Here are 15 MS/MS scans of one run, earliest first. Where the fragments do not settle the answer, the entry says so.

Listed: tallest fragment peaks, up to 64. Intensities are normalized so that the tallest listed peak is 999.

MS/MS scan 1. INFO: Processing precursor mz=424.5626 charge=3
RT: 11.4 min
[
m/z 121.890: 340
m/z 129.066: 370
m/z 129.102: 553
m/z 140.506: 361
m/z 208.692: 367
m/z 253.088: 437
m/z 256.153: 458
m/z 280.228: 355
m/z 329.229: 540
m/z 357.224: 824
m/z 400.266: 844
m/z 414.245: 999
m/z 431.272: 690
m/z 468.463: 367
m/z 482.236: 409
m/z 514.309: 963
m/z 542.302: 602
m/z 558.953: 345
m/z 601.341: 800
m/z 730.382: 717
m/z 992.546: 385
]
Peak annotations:
y1-H2O	129.102
a3	329.229
b3	357.224
y3	400.266
b4	414.245
y4	514.309
b5	542.302
y5	601.341
y6	730.382
Leading candidate: RSLGQESNRPK
ID confidence: fairly high

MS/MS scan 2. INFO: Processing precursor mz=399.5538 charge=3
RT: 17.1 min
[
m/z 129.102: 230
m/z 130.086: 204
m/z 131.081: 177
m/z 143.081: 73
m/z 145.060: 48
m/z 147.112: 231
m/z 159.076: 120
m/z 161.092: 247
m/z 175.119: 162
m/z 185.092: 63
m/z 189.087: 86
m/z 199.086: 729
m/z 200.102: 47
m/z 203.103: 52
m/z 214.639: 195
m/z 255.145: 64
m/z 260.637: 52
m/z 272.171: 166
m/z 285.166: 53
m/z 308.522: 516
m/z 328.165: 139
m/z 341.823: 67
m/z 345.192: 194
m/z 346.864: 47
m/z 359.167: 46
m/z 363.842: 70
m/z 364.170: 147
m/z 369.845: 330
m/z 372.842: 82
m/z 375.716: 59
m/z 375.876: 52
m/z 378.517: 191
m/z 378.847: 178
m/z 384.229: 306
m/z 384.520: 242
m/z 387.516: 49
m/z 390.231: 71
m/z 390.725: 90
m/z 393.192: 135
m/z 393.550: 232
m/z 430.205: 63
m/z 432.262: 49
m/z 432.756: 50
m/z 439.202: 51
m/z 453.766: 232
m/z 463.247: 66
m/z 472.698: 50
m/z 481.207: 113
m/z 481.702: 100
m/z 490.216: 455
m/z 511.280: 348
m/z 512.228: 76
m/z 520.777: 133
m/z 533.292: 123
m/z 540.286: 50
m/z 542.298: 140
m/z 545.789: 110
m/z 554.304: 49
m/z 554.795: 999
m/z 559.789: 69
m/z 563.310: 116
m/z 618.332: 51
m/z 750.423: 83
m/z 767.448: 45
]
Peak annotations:
a2	131.081
b2	159.076
y1	175.119
y3 2+	214.639
y2-NH3	255.145
y2	272.171
y7 3+	308.522
y8 3+	346.864
int(SDR)	359.167
y6-NH3 2+	375.716
y9 3+	375.876
y6 2+	384.229
parent-H2O 3+	393.550
b4	430.205
y7-NH3 2+	453.766
b8 2+	463.247
y8-NH3 2+	511.280
y4-NH3	540.286
y9-H2O 2+	554.304
y9-NH3 2+	554.795
y9 2+	563.310
y6-NH3	750.423
y6	767.448
Leading candidate: ASDRPLERPR
ID confidence: fairly high

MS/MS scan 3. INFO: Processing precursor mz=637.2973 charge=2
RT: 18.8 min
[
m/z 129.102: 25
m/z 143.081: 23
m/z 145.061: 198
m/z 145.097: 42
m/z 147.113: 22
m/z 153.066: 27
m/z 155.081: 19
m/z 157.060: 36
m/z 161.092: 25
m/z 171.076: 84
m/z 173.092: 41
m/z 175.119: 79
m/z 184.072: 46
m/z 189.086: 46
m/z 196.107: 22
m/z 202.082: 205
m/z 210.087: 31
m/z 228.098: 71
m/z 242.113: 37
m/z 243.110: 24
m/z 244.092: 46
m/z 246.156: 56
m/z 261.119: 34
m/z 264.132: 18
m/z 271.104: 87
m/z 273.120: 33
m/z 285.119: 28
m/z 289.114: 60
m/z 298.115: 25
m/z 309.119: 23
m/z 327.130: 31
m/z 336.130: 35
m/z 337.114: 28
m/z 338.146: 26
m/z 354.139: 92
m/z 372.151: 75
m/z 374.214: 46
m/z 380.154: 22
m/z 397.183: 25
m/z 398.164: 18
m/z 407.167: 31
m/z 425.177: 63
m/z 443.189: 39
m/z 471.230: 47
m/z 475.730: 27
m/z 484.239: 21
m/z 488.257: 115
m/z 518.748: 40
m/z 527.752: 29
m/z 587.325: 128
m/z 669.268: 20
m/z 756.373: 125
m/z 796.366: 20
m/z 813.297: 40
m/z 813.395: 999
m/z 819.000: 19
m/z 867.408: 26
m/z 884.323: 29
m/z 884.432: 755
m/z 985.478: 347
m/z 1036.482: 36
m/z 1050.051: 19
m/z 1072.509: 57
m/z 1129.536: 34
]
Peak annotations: no ion series assigned
Leading candidate: unknown

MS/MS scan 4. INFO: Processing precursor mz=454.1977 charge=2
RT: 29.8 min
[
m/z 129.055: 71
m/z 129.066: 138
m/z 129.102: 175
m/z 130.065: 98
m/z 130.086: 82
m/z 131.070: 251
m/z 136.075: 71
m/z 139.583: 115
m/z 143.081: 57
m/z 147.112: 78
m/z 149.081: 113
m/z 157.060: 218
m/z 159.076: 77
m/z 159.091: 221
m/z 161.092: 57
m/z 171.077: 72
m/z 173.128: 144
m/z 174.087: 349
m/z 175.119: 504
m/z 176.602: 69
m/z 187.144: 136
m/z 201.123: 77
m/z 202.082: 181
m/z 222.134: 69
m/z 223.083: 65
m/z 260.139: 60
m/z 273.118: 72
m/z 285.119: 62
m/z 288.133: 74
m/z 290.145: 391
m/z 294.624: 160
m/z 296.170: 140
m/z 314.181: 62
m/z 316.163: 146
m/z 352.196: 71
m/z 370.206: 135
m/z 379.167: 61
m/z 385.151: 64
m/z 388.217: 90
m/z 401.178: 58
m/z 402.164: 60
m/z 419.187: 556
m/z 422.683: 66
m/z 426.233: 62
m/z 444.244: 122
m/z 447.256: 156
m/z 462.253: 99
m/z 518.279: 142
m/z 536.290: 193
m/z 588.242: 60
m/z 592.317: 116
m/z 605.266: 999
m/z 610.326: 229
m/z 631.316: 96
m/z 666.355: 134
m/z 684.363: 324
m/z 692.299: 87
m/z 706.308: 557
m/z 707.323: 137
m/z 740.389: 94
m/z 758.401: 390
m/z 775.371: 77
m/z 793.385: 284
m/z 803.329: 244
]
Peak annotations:
immonium W	159.091
a2	174.087
y1	175.119
b2	202.082
int(TW-CO)	260.139
y2-NH3	273.118
b3-H2O	285.119
int(TW)	288.133
y2	290.145
y4-NH3 2+	294.624
y3-H2O	401.178
y3-NH3	402.164
y3	419.187
y4-NH3	588.242
y4	605.266
y5	706.308
Leading candidate: NSTWEDR
ID confidence: fairly high

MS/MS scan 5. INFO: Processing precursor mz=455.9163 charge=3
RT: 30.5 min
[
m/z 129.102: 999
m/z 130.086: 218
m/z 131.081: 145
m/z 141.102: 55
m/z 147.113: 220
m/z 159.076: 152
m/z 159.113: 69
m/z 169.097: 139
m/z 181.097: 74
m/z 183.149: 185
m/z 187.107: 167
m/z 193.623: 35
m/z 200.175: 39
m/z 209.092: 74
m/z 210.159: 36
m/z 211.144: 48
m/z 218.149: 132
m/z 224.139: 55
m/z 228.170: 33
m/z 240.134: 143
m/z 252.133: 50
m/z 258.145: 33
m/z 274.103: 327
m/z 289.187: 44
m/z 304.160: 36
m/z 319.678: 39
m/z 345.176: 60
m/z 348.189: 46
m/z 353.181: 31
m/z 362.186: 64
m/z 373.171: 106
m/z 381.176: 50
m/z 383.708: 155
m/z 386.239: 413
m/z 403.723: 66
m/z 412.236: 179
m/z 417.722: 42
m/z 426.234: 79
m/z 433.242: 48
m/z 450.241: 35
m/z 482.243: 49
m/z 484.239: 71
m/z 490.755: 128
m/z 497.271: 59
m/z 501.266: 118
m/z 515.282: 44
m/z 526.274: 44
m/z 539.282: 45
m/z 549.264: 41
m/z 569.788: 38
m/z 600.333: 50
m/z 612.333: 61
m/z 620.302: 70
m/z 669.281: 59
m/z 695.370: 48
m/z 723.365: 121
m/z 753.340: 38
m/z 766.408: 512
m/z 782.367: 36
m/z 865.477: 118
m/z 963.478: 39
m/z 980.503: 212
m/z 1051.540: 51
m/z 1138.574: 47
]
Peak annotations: no ion series assigned
Leading candidate: unassigned

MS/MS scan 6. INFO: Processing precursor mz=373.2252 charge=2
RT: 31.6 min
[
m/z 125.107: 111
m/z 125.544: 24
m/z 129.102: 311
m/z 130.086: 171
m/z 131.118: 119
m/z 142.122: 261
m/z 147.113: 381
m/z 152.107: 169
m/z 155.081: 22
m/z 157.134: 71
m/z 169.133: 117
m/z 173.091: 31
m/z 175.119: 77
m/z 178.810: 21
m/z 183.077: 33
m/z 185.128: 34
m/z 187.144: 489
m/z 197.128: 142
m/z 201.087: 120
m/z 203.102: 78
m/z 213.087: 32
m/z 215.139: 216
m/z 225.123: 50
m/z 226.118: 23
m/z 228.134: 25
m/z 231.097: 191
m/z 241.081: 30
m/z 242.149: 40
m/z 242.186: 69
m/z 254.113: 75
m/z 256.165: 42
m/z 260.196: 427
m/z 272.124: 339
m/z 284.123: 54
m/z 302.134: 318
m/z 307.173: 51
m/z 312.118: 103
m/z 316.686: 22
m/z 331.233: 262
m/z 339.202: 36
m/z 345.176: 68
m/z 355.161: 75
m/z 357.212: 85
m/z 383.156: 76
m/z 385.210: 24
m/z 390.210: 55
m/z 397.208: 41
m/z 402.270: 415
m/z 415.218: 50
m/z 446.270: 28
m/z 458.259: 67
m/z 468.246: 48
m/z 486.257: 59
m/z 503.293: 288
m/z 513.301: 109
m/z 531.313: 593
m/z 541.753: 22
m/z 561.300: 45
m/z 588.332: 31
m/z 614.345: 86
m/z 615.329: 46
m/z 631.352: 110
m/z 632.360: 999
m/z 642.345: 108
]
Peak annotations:
y1-H2O	129.102
y1-NH3	130.086
y1	147.113
int(AI-CO)	157.134
int(EA-CO)	173.091
int(EA-H2O)	183.077
int(AI)	185.128
a2	187.144
b2-H2O	197.128
int(EA)	201.087
int(TE-CO)	203.102
int(TE-H2O)	213.087
b2	215.139
int(TE)	231.097
y2-H2O	242.186
int(EAA-H2O)	254.113
int(AAI)	256.165
y2	260.196
int(EAA)	272.124
int(TEA-H2O)	284.123
int(TEA)	302.134
y6 2+	316.686
y3	331.233
int(EAAI)	385.210
b4-H2O	397.208
y4	402.270
b4	415.218
a5	458.259
b5-H2O	468.246
b5	486.257
y5-H2O	513.301
y5	531.313
y6-H2O	614.345
y6-NH3	615.329
y6	632.360
Leading candidate: LTEAAIK
ID confidence: medium
Lower-ranked matches: LTEAALK [very low]
These differ only by I and L, which have the same mass.

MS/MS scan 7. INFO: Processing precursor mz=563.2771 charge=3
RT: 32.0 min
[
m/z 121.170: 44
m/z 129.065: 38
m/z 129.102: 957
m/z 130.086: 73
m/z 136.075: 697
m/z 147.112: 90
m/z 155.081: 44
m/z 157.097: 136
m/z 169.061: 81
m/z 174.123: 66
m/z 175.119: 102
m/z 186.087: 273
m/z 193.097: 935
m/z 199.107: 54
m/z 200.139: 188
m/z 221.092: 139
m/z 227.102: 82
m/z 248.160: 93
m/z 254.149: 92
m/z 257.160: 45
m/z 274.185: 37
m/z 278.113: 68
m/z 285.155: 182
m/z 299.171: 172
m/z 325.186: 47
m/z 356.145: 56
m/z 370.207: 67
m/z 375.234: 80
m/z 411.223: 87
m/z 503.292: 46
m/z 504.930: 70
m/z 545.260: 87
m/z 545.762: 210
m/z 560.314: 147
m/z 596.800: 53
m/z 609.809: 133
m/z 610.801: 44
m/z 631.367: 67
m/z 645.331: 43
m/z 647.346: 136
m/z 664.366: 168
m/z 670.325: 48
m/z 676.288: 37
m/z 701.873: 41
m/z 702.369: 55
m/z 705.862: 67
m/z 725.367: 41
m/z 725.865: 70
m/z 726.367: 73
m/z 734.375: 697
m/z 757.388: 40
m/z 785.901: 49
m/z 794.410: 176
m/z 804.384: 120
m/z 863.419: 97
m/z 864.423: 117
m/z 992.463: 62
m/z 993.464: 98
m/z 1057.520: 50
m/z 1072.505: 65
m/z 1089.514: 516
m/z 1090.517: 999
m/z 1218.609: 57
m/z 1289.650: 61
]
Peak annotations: no ion series assigned
Leading candidate: not identified
Several fragments fit a peptide of similar m/z: VGQLAKPEESSGQTVR (3+), giving b2 157.097, y1 175.119, y2 274.185, b3 285.155, y3 375.234, y4 503.292, y5 560.314, y6 647.346, y7 734.375, y8 863.419, y9 992.463, y10 1089.514

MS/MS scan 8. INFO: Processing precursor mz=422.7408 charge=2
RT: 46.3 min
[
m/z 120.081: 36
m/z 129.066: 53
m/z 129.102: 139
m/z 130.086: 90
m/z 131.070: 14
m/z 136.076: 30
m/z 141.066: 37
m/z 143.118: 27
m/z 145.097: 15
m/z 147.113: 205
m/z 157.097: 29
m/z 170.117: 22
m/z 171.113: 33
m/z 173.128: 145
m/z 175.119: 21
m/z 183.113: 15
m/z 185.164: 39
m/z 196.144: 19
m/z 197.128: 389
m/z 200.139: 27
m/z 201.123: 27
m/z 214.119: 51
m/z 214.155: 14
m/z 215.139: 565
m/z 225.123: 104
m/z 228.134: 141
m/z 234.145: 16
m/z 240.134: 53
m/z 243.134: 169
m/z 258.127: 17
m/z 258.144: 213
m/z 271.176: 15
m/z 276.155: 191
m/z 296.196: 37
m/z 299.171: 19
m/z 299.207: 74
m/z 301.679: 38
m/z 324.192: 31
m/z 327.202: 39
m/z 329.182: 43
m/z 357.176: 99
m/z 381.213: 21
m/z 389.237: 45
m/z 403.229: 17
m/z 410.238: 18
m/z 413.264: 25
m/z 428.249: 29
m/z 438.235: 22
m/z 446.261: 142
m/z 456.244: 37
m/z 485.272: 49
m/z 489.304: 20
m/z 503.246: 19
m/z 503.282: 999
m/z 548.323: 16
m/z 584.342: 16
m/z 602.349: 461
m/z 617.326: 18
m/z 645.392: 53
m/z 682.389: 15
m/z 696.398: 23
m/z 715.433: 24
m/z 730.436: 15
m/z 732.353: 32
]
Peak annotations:
y1-H2O	129.102
y1-NH3	130.086
int(GL-CO)	143.118
y1	147.113
int(VG)	157.097
int(GL)	171.113
int(VGG)	214.119
a2	215.139
b2-H2O	225.123
int(GGL)	228.134
b2	243.134
y2-H2O	258.144
y2	276.155
y6 2+	301.679
b3-H2O	324.192
int(LVGG)	327.202
int(GGLE)	357.176
b4-H2O	381.213
y3	389.237
y4-H2O	428.249
b5-H2O	438.235
y4	446.261
b5	456.244
y5-H2O	485.272
y5	503.282
y6-H2O	584.342
y6	602.349
y7	715.433
Leading candidate: ELVGGLEK
ID confidence: high

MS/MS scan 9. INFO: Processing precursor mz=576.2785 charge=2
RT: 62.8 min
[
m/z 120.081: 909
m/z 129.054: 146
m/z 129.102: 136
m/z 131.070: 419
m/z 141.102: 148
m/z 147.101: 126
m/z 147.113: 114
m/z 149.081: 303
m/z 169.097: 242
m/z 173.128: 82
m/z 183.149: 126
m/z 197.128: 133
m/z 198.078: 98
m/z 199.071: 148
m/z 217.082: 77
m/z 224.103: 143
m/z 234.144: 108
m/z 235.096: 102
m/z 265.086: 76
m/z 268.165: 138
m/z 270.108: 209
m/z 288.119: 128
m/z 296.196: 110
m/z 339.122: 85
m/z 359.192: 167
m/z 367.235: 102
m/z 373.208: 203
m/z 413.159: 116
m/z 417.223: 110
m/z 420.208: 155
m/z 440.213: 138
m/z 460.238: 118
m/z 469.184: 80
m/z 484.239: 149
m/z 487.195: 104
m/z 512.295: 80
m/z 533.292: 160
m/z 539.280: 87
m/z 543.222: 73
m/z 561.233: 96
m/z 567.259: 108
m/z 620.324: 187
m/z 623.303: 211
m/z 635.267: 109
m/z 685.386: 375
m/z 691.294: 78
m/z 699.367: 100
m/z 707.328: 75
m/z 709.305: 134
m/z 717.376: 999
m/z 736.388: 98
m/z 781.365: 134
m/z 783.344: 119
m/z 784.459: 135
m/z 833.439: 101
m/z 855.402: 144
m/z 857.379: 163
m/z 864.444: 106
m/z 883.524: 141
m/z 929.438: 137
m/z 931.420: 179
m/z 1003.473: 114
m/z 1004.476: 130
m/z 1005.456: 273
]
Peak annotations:
immonium F	120.081
y1-H2O	129.102
y1	147.113
b2-H2O	199.071
b2	217.082
y2	234.144
b3-H2O	270.108
b3	288.119
y7 2+	359.192
y4	420.208
int(PSLGE)	484.239
y5	533.292
y6	620.324
y7-H2O	699.367
y7	717.376
y8	864.444
b10	1005.456
Leading candidate: ESAFPSLGESK
ID confidence: high

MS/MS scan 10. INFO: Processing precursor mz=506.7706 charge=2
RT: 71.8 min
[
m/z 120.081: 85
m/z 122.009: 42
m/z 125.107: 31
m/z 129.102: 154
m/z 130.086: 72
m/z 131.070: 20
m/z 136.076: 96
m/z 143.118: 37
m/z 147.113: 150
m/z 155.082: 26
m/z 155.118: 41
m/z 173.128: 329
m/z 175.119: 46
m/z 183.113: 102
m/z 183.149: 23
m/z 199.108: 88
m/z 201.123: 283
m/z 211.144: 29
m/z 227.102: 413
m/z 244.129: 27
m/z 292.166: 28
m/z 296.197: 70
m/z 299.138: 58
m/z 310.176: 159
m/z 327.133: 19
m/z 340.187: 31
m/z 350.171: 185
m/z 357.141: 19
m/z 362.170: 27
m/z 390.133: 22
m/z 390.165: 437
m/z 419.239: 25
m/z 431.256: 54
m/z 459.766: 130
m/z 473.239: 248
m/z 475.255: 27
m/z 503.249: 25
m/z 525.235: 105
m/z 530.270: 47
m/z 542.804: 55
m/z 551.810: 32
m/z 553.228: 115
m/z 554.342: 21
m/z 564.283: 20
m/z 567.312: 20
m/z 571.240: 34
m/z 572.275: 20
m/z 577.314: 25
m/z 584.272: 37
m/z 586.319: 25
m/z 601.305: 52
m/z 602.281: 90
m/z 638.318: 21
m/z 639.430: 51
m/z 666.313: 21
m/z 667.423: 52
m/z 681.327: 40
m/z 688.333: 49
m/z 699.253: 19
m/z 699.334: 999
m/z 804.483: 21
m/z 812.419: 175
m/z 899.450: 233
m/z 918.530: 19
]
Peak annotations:
y1-H2O	129.102
y1-NH3	130.086
immonium Y	136.076
y1	147.113
a2	173.128
b2-H2O	183.113
int(LP-CO)	183.149
int(PE-CO)	199.108
b2	201.123
int(LP)	211.144
int(PE)	227.102
y2-H2O	292.166
b3-H2O	296.197
int(YY-CO)	299.138
y2	310.176
int(YY)	327.133
int(LPE)	340.187
y5 2+	350.171
int(PEY)	390.165
y3	473.239
int(LPEY)	503.249
int(PEYY)	553.228
y4-H2O	584.272
y4	602.281
y5-H2O	681.327
y5	699.334
y6	812.419
y7	899.450
Leading candidate: LSLPEYYK
ID confidence: high

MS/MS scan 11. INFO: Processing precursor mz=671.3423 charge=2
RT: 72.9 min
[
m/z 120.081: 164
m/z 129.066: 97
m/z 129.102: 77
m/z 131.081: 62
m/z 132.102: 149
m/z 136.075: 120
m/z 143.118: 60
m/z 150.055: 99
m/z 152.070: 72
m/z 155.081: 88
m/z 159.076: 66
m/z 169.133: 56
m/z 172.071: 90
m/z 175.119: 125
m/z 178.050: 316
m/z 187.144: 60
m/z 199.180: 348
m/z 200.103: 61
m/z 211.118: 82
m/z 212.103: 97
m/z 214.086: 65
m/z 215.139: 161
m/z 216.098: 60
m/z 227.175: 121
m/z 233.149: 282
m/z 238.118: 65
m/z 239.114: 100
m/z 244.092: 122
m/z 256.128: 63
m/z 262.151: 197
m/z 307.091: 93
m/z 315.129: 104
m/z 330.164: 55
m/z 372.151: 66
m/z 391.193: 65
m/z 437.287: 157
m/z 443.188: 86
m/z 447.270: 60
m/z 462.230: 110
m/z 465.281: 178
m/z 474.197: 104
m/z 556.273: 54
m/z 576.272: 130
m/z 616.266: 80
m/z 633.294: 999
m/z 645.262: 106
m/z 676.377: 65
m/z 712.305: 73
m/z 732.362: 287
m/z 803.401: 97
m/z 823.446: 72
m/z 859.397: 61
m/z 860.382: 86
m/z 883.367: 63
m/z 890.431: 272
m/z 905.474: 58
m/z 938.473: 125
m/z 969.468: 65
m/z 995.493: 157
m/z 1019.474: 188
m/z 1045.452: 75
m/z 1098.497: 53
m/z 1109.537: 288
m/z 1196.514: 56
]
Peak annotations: no ion series assigned
Leading candidate: no reliable match

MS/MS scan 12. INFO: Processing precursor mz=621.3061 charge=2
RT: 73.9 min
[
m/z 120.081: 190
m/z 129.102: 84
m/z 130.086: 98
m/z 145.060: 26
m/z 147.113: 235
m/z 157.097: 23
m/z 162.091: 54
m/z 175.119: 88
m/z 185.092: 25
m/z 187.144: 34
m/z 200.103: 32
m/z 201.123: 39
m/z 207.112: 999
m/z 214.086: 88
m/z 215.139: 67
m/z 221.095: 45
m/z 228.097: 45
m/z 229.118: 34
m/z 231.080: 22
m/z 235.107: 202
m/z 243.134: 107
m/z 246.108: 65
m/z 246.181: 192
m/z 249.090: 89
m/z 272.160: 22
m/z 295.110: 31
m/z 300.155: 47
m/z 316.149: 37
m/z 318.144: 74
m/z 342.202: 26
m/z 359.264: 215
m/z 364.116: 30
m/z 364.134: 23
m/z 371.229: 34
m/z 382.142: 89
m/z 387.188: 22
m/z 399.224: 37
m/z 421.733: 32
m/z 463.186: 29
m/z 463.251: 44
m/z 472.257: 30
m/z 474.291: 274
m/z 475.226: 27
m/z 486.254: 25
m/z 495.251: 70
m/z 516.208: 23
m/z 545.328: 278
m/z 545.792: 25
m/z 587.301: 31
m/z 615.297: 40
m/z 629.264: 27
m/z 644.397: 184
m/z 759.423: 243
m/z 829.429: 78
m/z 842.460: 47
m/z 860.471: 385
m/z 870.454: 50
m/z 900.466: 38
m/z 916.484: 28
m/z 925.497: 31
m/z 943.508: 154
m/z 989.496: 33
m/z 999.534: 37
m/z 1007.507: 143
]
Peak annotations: no ion series assigned
Leading candidate: unassigned

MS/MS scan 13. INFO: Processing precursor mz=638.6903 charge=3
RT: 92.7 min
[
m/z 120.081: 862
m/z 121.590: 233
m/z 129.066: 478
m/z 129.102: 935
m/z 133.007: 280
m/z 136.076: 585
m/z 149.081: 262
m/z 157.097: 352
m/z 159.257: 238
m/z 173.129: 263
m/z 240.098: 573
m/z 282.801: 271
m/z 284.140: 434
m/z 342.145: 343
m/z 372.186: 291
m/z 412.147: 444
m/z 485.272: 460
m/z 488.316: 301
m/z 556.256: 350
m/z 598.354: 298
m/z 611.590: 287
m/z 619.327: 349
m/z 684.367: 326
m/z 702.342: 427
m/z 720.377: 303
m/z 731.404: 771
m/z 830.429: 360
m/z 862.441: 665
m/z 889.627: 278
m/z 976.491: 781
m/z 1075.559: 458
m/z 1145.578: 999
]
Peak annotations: no ion series assigned
Leading candidate: no peptide assigned

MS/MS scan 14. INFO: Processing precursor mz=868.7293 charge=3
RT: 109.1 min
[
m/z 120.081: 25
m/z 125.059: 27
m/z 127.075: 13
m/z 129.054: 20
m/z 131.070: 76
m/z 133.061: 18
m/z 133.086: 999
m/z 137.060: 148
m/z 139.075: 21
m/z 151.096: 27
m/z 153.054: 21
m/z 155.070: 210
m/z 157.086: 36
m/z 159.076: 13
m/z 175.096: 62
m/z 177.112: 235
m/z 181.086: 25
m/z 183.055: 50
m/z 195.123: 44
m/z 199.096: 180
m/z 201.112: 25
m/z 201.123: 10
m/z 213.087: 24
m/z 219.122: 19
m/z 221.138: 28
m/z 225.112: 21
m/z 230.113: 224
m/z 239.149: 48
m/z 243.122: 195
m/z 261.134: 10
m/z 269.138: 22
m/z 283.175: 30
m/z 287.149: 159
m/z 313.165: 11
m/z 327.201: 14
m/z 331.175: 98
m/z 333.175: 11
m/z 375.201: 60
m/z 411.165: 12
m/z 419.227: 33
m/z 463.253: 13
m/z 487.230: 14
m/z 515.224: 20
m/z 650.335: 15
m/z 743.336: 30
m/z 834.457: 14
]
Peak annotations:
immonium F	120.081
a2	159.076
y6	650.335
y8	834.457
Leading candidate: DAEDTYSFPLASAESDAALTATTEK
ID confidence: low

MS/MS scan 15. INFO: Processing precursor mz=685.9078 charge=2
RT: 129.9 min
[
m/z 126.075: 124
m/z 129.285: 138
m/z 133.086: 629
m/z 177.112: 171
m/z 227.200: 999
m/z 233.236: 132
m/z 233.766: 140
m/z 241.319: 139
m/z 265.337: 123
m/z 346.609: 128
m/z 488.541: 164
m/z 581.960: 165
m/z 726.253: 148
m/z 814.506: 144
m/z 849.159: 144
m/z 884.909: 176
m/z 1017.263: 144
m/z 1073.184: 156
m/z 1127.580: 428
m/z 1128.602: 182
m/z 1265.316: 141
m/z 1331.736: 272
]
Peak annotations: no ion series assigned
Leading candidate: unknown

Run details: Species sampled: Marchantia polymorpha. Protease: trypsin. Mass spectrometer Orbitrap Exploris 480, fragmentation HCD.